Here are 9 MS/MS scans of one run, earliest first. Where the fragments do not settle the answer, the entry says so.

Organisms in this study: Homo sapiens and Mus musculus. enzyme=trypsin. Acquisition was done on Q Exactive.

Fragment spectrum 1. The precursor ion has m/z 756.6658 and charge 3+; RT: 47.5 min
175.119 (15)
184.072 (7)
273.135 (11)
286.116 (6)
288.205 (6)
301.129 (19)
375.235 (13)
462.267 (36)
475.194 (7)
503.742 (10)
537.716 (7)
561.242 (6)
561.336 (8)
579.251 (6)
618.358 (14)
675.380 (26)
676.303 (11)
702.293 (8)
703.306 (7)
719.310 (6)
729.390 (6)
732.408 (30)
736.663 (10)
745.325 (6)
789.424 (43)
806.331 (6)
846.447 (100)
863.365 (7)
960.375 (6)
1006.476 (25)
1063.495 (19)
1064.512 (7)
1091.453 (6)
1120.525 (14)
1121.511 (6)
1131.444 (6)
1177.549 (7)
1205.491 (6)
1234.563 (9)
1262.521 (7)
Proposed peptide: HYSSSR(+0.98)SGGGGGGGGC(+57.02)GGGGGVSSLR
How sure: 90%
Modifications: citrullination on R6 and carbamidomethylation on C16
Chemical formula: C87H138N34O36S
Cleavages seen: 19 of 25
Marked peaks:
175.119 (15) = y1
184.072 (7) = n/a
273.135 (11) = a2
286.116 (6) = n/a
288.205 (6) = y2
301.129 (19) = b2
375.235 (13) = y3
462.267 (36) = y4
475.194 (7) = b4
503.742 (10) = y11²⁺
537.716 (7) = b12-NH3²⁺
561.242 (6) = n/a
561.336 (8) = y5
579.251 (6) = n/a
618.358 (14) = y6
675.380 (26) = y7
676.303 (11) = n/a
702.293 (8) = b6-NH3
703.306 (7) = n/a
719.310 (6) = b6
729.390 (6) = n/a
732.408 (30) = y8
736.663 (10) = n/a
745.325 (6) = n/a
789.424 (43) = y9
806.331 (6) = n/a
846.447 (100) = y10
863.365 (7) = b8
960.375 (6) = b10-NH3
1006.476 (25) = y11
1063.495 (19) = y12
1064.512 (7) = n/a
1091.453 (6) = b12
1120.525 (14) = y13
1121.511 (6) = n/a
1131.444 (6) = b13-NH3
1177.549 (7) = y14
1205.491 (6) = b14
1234.563 (9) = y15
1262.521 (7) = b15

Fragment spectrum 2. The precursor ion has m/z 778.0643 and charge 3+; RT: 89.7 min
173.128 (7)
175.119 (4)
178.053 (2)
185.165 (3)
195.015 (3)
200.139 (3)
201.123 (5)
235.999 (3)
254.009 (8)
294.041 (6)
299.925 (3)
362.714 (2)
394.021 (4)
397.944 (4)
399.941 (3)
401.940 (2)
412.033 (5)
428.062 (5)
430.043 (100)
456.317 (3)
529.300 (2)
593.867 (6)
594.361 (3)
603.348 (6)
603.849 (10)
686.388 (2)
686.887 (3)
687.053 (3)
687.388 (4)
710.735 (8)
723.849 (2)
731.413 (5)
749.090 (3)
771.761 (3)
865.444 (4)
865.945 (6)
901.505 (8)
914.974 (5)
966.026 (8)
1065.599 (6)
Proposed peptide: DATSKVALVYGQMNEPPGARAR via the M+1 peak
How sure: 60%
Next best: something else (confidence 40%)
Marked peaks:
173.128 (7) = n/a
175.119 (4) = y1
178.053 (2) = n/a
185.165 (3) = n/a
195.015 (3) = n/a
200.139 (3) = n/a
201.123 (5) = n/a
235.999 (3) = n/a
254.009 (8) = n/a
294.041 (6) = n/a
299.925 (3) = n/a
362.714 (2) = y7²⁺
394.021 (4) = n/a
397.944 (4) = n/a
399.941 (3) = n/a
401.940 (2) = n/a
412.033 (5) = n/a
428.062 (5) = n/a
430.043 (100) = n/a
456.317 (3) = n/a
529.300 (2) = n/a
593.867 (6) = n/a
594.361 (3) = n/a
603.348 (6) = n/a
603.849 (10) = n/a
686.388 (2) = n/a
686.887 (3) = n/a
687.053 (3) = n/a
687.388 (4) = n/a
710.735 (8) = n/a
723.849 (2) = y13²⁺
731.413 (5) = n/a
749.090 (3) = n/a
771.761 (3) = n/a
865.444 (4) = y16²⁺
865.945 (6) = y16²⁺ 13C
901.505 (8) = n/a
914.974 (5) = y17²⁺
966.026 (8) = n/a
1065.599 (6) = n/a

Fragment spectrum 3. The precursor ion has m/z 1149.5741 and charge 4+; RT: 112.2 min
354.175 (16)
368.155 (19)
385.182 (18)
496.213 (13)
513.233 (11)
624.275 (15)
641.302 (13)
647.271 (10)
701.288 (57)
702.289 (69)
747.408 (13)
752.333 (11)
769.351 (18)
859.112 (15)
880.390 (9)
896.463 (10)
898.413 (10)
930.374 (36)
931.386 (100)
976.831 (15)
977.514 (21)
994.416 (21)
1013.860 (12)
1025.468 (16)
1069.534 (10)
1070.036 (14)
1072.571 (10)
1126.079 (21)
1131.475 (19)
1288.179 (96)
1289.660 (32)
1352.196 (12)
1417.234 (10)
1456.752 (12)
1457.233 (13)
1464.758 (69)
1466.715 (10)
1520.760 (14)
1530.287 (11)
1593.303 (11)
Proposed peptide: QQQQQQQQQQQQQPQQPQVLSSEGGQLRHNPLDIQMLSR via the M+2 peak
How sure: 60%
Next best: QQQQQQQQQQQQ(+0.98)QPQQPQVLSSEGGQLRHNPLDIQMLSR via the M+1 peak (confidence 10%); QQQQQQQQQQQQQ(+0.98)PQQPQVLSSEGGQLRHNPLDIQMLSR via the M+1 peak (confidence 10%); something else (confidence 20%)
Marked peaks, taking the likeliest candidate:
354.175 (16) = int(QQP)
368.155 (19) = b3-NH3
385.182 (18) = b3
496.213 (13) = b4-NH3
513.233 (11) = b4
624.275 (15) = b5-NH3
641.302 (13) = b5
647.271 (10) = n/a
701.288 (57) = n/a
702.289 (69) = n/a
747.408 (13) = y6
752.333 (11) = b6-NH3
769.351 (18) = b6
859.112 (15) = y23³⁺
880.390 (9) = b7-NH3
896.463 (10) = n/a
898.413 (10) = n/a
930.374 (36) = n/a
931.386 (100) = n/a
976.831 (15) = y26³⁺
977.514 (21) = n/a
994.416 (21) = n/a
1013.860 (12) = n/a
1025.468 (16) = b8
1069.534 (10) = y19²⁺
1070.036 (14) = y19²⁺ 13C
1072.571 (10) = y9
1126.079 (21) = y20²⁺
1131.475 (19) = n/a
1288.179 (96) = y23²⁺
1289.660 (32) = n/a
1352.196 (12) = y24²⁺
1417.234 (10) = n/a
1456.752 (12) = n/a
1457.233 (13) = n/a
1464.758 (69) = y26²⁺
1466.715 (10) = n/a
1520.760 (14) = n/a
1530.287 (11) = n/a
1593.303 (11) = n/a

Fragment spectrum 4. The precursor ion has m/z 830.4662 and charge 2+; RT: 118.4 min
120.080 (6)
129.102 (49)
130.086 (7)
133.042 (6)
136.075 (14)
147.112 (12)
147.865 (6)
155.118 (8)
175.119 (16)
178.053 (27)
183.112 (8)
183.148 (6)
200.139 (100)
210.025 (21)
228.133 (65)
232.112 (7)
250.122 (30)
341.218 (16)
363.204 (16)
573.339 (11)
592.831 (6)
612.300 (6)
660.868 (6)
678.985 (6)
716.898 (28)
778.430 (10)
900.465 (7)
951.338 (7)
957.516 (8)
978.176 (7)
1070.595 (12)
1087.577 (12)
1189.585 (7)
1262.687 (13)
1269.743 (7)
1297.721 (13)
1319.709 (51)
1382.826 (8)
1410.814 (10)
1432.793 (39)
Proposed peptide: NILGGTVFREPIICK
How sure: 99%
Modifications: none
Chemical formula: C75H126N20O20S
Cleavages seen: 8 of 14
Marked peaks:
120.080 (6) = imm F
129.102 (49) = y1-H2O
130.086 (7) = y1-NH3
133.042 (6) = n/a
136.075 (14) = n/a
147.112 (12) = y1
147.865 (6) = n/a
155.118 (8) = n/a
175.119 (16) = n/a
178.053 (27) = n/a
183.112 (8) = n/a
183.148 (6) = n/a
200.139 (100) = a2
210.025 (21) = n/a
228.133 (65) = b2
232.112 (7) = y2-H2O
250.122 (30) = y2
341.218 (16) = b3
363.204 (16) = y3
573.339 (11) = y5
592.831 (6) = b11²⁺
612.300 (6) = n/a
660.868 (6) = n/a
678.985 (6) = n/a
716.898 (28) = y13²⁺
778.430 (10) = n/a
900.465 (7) = n/a
951.338 (7) = n/a
957.516 (8) = n/a
978.176 (7) = n/a
1070.595 (12) = n/a
1087.577 (12) = b10
1189.585 (7) = n/a
1262.687 (13) = y11
1269.743 (7) = n/a
1297.721 (13) = b12
1319.709 (51) = y12
1382.826 (8) = n/a
1410.814 (10) = b13
1432.793 (39) = y13

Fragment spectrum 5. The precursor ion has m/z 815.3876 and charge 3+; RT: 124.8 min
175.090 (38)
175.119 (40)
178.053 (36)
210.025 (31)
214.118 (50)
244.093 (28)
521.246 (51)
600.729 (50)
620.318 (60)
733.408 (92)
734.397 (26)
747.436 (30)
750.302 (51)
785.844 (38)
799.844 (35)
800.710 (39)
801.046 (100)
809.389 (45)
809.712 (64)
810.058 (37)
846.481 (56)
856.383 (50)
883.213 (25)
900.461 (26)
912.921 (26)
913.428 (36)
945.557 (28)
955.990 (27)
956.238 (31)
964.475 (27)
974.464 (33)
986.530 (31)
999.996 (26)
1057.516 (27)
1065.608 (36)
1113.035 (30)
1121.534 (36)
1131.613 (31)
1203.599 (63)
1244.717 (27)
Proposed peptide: AMQDAEVSKSDIGEVILVGGMTR and a calcium ion in place of two protons (+37.947 Da), position not fixed by the fragments
How sure: 90%
Marked peaks:
175.090 (38) = a2
175.119 (40) = y1
178.053 (36) = n/a
210.025 (31) = n/a
214.118 (50) = int(VGG)
244.093 (28) = int(QD)
521.246 (51) = y5
600.729 (50) = b11²⁺
620.318 (60) = y6
733.408 (92) = y7
734.397 (26) = n/a
747.436 (30) = n/a
750.302 (51) = b14²⁺
785.844 (38) = n/a
799.844 (35) = b15²⁺
800.710 (39) = n/a
801.046 (100) = n/a
809.389 (45) = precursor-H2O³⁺
809.712 (64) = precursor-NH3³⁺
810.058 (37) = n/a
846.481 (56) = y8
856.383 (50) = b16²⁺
883.213 (25) = n/a
900.461 (26) = n/a
912.921 (26) = b17²⁺
913.428 (36) = b17²⁺ 13C
945.557 (28) = y9
955.990 (27) = n/a
956.238 (31) = n/a
964.475 (27) = y18²⁺
974.464 (33) = n/a
986.530 (31) = n/a
999.996 (26) = y19²⁺
1057.516 (27) = y20²⁺
1065.608 (36) = n/a
1113.035 (30) = y21-NH3²⁺
1121.534 (36) = y21²⁺
1131.613 (31) = y11
1203.599 (63) = n/a
1244.717 (27) = y12

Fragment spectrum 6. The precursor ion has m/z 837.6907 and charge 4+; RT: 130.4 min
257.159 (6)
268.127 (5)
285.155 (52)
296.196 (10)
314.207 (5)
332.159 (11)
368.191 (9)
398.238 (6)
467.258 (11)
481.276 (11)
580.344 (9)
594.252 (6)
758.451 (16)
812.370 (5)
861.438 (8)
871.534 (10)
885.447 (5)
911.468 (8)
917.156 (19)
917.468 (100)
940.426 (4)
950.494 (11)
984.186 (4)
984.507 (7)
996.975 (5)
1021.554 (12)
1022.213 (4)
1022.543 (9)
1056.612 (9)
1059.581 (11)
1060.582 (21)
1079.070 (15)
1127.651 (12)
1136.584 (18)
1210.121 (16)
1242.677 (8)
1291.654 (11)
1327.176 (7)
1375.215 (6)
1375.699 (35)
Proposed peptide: NAVITVPAYFN(+0.98)DSQRQATKDAGQISGLNVLR
How sure: 98%
Modifications: deamidation on N11
Chemical formula: C145H235N43O48
Cleavages seen: 15 of 30
Marked peaks:
257.159 (6) = a3
268.127 (5) = b3-NH3
285.155 (52) = b3
296.196 (10) = int(VIT-H2O)
314.207 (5) = int(VIT)
332.159 (11) = int(PAY)
368.191 (9) = n/a
398.238 (6) = b4
467.258 (11) = n/a
481.276 (11) = b5-H2O
580.344 (9) = b6-H2O
594.252 (6) = int(PAYFN(+0.98))
758.451 (16) = y7
812.370 (5) = n/a
861.438 (8) = y23³⁺
871.534 (10) = y8
885.447 (5) = n/a
911.468 (8) = n/a
917.156 (19) = n/a
917.468 (100) = y25³⁺
940.426 (4) = n/a
950.494 (11) = y26³⁺
984.186 (4) = y27³⁺
984.507 (7) = n/a
996.975 (5) = n/a
1021.554 (12) = y19²⁺
1022.213 (4) = n/a
1022.543 (9) = n/a
1056.612 (9) = y10
1059.581 (11) = n/a
1060.582 (21) = n/a
1079.070 (15) = y20²⁺
1127.651 (12) = y11
1136.584 (18) = y21²⁺
1210.121 (16) = y22²⁺
1242.677 (8) = y12
1291.654 (11) = y23²⁺
1327.176 (7) = y24²⁺
1375.215 (6) = n/a
1375.699 (35) = y25²⁺

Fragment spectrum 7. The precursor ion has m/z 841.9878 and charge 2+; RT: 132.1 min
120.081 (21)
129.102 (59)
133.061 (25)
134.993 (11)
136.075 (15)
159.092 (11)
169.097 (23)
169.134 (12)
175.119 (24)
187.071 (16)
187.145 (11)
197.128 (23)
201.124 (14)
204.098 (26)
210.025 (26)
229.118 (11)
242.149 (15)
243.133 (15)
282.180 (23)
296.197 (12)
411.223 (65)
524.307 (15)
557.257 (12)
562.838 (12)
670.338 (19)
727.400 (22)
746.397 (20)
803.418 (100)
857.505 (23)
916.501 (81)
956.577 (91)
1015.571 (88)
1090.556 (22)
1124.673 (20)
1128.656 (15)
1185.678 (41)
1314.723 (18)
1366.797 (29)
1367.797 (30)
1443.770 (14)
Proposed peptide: KISSIQSIVPALEIAN
How sure: 90%
Modifications: none
Chemical formula: C75H131N19O24
Cleavages seen: 6 of 15
Marked peaks:
120.081 (21) = n/a
129.102 (59) = n/a
133.061 (25) = y1
134.993 (11) = n/a
136.075 (15) = n/a
159.092 (11) = n/a
169.097 (23) = n/a
169.134 (12) = n/a
175.119 (24) = n/a
187.071 (16) = y2-NH3
187.145 (11) = n/a
197.128 (23) = n/a
201.124 (14) = n/a
204.098 (26) = y2
210.025 (26) = n/a
229.118 (11) = n/a
242.149 (15) = n/a
243.133 (15) = n/a
282.180 (23) = int(PAL)
296.197 (12) = n/a
411.223 (65) = int(PALE)
524.307 (15) = int(PALEI)
557.257 (12) = n/a
562.838 (12) = b11²⁺
670.338 (19) = n/a
727.400 (22) = y7
746.397 (20) = n/a
803.418 (100) = n/a
857.505 (23) = b8
916.501 (81) = n/a
956.577 (91) = b9
1015.571 (88) = n/a
1090.556 (22) = n/a
1124.673 (20) = b11
1128.656 (15) = n/a
1185.678 (41) = n/a
1314.723 (18) = n/a
1366.797 (29) = b13
1367.797 (30) = b13 13C
1443.770 (14) = n/a

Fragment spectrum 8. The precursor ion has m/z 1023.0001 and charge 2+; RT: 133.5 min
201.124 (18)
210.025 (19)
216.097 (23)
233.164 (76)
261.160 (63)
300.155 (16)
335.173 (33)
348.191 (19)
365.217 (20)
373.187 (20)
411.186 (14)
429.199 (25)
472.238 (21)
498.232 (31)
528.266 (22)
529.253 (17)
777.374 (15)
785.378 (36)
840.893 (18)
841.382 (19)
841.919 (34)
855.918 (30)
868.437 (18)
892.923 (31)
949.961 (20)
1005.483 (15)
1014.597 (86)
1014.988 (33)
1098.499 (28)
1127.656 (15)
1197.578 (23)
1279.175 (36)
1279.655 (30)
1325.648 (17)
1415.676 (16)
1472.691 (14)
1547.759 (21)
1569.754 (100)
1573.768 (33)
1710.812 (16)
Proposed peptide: FLSQPFQVAEVFTGHMGK with a sodium ion in place of a proton (+21.982 Da); the site is not settled
How sure: 90%
Marked peaks:
201.124 (18) = int(LS)
210.025 (19) = n/a
216.097 (23) = int(SQ)
233.164 (76) = a2
261.160 (63) = b2
300.155 (16) = n/a
335.173 (33) = y3
348.191 (19) = b3
365.217 (20) = n/a
373.187 (20) = int(QPF)
411.186 (14) = n/a
429.199 (25) = n/a
472.238 (21) = y4
498.232 (31) = n/a
528.266 (22) = n/a
529.253 (17) = y5
777.374 (15) = y7
785.378 (36) = y14²⁺
840.893 (18) = y15-NH3²⁺
841.382 (19) = n/a
841.919 (34) = n/a
855.918 (30) = b15²⁺
868.437 (18) = n/a
892.923 (31) = y16²⁺
949.961 (20) = b17²⁺
1005.483 (15) = n/a
1014.597 (86) = n/a
1014.988 (33) = n/a
1098.499 (28) = y10
1127.656 (15) = n/a
1197.578 (23) = y11
1279.175 (36) = n/a
1279.655 (30) = n/a
1325.648 (17) = y12
1415.676 (16) = b12
1472.691 (14) = y13
1547.759 (21) = n/a
1569.754 (100) = y14
1573.768 (33) = b14
1710.812 (16) = b15

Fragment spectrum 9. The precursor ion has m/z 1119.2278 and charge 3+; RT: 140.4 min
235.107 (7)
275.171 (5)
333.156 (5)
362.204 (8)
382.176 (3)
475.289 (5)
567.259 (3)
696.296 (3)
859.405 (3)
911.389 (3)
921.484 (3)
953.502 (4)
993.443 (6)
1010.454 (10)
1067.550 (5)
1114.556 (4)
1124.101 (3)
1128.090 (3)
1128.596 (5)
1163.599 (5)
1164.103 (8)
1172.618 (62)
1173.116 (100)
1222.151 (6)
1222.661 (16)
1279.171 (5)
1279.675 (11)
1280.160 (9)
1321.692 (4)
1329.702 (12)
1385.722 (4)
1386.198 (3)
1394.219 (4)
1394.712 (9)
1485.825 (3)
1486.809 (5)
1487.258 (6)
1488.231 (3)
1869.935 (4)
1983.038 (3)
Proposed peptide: YAFGQETNVPLNNFSADQVTRALENVLSGKA via the M+2 peak
How sure: 90%
Modifications: none
Chemical formula: C147H229N41O49
Cleavages seen: 14 of 30
Marked peaks:
235.107 (7) = b2
275.171 (5) = y3
333.156 (5) = int(FGQ)
362.204 (8) = y4
382.176 (3) = b3
475.289 (5) = y5
567.259 (3) = b5
696.296 (3) = b6
859.405 (3) = n/a
911.389 (3) = b8
921.484 (3) = n/a
953.502 (4) = y18²⁺
993.443 (6) = b9-NH3
1010.454 (10) = b9
1067.550 (5) = y20²⁺
1114.556 (4) = n/a
1124.101 (3) = y21²⁺
1128.090 (3) = n/a
1128.596 (5) = n/a
1163.599 (5) = y22-H2O²⁺
1164.103 (8) = y22-NH3²⁺
1172.618 (62) = y22²⁺
1173.116 (100) = y22²⁺ 13C
1222.151 (6) = y23²⁺
1222.661 (16) = y23²⁺ 13C
1279.171 (5) = y24²⁺
1279.675 (11) = y24²⁺ 13C
1280.160 (9) = n/a
1321.692 (4) = n/a
1329.702 (12) = y25²⁺
1385.722 (4) = y26-NH3²⁺
1386.198 (3) = n/a
1394.219 (4) = y26²⁺
1394.712 (9) = y26²⁺ 13C
1485.825 (3) = y14
1486.809 (5) = n/a
1487.258 (6) = n/a
1488.231 (3) = b27-NH3²⁺
1869.935 (4) = n/a
1983.038 (3) = n/a